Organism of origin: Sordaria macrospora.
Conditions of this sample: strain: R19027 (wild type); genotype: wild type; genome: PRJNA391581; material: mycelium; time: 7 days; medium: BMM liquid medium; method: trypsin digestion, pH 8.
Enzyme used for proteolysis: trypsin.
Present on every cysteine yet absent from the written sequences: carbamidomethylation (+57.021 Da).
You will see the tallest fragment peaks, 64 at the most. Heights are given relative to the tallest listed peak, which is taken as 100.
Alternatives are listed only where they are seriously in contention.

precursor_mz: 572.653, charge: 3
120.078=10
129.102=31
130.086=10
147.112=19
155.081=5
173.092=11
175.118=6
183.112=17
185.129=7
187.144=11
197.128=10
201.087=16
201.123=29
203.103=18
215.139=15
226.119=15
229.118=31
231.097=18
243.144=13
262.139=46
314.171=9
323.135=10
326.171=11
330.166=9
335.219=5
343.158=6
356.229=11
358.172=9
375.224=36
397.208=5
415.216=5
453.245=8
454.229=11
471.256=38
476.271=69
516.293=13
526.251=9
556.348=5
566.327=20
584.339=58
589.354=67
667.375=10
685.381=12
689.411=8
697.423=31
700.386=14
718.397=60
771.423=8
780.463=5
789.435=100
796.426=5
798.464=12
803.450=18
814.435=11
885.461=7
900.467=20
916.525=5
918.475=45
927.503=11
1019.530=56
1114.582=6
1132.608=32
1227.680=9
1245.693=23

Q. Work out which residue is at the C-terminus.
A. Lysine, written K.

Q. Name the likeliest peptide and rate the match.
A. LDNKLITEAELTLDK
Confidence: firm

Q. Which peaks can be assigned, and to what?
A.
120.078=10 ?
129.102=31 y1-H2O
130.086=10 y1-NH3
147.112=19 y1
155.081=5 ?
173.092=11 internal EA-CO
175.118=6 ?
183.112=17 ?
185.129=7 ?
187.144=11 internal IT-CO
197.128=10 internal IT-H2O
201.087=16 internal EA
201.123=29 a2
203.103=18 internal TE-CO
215.139=15 internal IT
226.119=15 ?
229.118=31 b2
231.097=18 internal TE
243.144=13 internal NK
262.139=46 y2
314.171=9 internal AEL
323.135=10 ?
326.171=11 ?
330.166=9 internal TLD
335.219=5 ?
343.158=6 b3
356.229=11 internal NKL
358.172=9 internal DNK
375.224=36 y3
397.208=5 ?
415.216=5 internal ITEA
453.245=8 b4-H2O
454.229=11 b4-NH3
471.256=38 b4
476.271=69 y4
516.293=13 ?
526.251=9 ?
556.348=5 a5
566.327=20 b5-H2O
584.339=58 b5
589.354=67 y5
667.375=10 ?
685.381=12 ?
689.411=8 ?
697.423=31 b6
700.386=14 y6-H2O
718.397=60 y6
771.423=8 y7-H2O
780.463=5 b7-H2O
789.435=100 y7
796.426=5 ?
798.464=12 b7
803.450=18 ?
814.435=11 ?
885.461=7 ?
900.467=20 y8-H2O
916.525=5 ?
918.475=45 y8
927.503=11 ?
1019.530=56 y9
1114.582=6 ?
1132.608=32 y10
1227.680=9 y11-H2O
1245.693=23 y11

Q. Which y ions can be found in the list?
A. y1, y2, y3, y4, y5, y6, y7, y8, y9, y10 and y11.

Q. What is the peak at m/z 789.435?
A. Assignment for m/z 789.435: y7, i.e. the last 7 residues (AELTLDK), charge 1+.

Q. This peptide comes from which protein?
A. Glutamate synthase [NADH] (SMACR_02431, A0A8S8ZNE8), residues 1298 to 1312.